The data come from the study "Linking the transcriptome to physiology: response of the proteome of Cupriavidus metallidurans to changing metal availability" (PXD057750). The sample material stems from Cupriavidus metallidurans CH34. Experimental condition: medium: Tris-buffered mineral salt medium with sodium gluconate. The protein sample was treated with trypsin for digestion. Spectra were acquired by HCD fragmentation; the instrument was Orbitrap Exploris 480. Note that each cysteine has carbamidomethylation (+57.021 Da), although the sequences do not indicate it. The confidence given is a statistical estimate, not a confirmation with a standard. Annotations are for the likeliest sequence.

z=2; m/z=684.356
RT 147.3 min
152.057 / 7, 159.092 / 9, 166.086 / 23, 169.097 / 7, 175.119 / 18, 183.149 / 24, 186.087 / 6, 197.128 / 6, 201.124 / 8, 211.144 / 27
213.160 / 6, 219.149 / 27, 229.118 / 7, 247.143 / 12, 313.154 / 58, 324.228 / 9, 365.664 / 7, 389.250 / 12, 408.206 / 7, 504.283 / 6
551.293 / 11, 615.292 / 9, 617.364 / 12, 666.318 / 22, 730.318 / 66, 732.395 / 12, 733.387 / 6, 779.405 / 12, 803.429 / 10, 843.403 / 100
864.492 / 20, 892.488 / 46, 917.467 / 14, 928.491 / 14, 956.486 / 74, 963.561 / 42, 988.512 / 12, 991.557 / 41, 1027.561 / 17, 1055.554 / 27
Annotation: y1 +F (166.09), y2 +F (313.15), b5 (615.29), b6 +D (730.32), b6²⁺ (365.66), b7 +I (843.40), b8 +L (956.49), b9 +V (1055.55), b5-CH4SO (551.29), b6-CH4SO (666.32), b7-CH4SO (779.41), b8-CH4SO (892.49), b9-CH4SO (991.56), a8 (928.49), a9 (1027.56), internal PV (197.13), internal DI-CO (201.12), internal LV (213.16), internal VF-CO (219.15), internal DI (229.12), internal VF (247.14)
Rank 1: RM[+15.9949]PVDDILVFF 0.95
Elemental formula: C64H98N14O17S
Monoisotopic mass: 1366.6955 Da
From protein: Ferredoxin--NADP reductase 2 (Rmet_2452, Q1LKJ7)
Residues whose order the peaks leave open: R1-D5